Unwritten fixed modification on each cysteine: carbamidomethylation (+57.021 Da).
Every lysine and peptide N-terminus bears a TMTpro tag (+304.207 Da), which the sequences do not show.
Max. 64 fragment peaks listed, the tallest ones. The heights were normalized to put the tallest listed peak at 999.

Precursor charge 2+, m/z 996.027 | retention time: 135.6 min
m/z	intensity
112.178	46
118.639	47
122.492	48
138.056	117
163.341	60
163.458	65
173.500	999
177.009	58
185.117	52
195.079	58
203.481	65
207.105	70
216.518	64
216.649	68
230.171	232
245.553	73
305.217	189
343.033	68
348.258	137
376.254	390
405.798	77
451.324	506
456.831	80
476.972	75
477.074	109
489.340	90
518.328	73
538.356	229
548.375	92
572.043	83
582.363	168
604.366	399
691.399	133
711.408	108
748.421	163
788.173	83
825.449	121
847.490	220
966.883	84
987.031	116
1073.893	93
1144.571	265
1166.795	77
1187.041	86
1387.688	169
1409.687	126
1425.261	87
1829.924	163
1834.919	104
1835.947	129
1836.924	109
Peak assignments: y1 (451.324), b3 (604.366), b1 (376.254), y7 (1144.571), b6 (847.490), intact tag (305.217), y10 (1387.688), y2 (582.363), b5 (748.421), a1 (348.258), b4 (691.399), b11 (1409.687), y4 (825.449), prec-H2O^2 (987.031), y3 (711.408), b2 (489.340)
Call: ALDSGVSTMNEMK - confident
Mods: only the fixed ones
Elemental formula: C71[13C]14H145N17[15N]4O28S2
Calculated monoisotopic mass: 1990.0360 Da
Intensity explained: 45%
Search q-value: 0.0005
Cleavage: one end was not made by the enzyme
Order not shown by the fragments: S7-M9

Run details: In terms of species, the sample is from Mus musculus. The proteins had been digested by trypsin. Tandem mass spectra were obtained on Orbitrap Fusion by means of HCD fragmentation.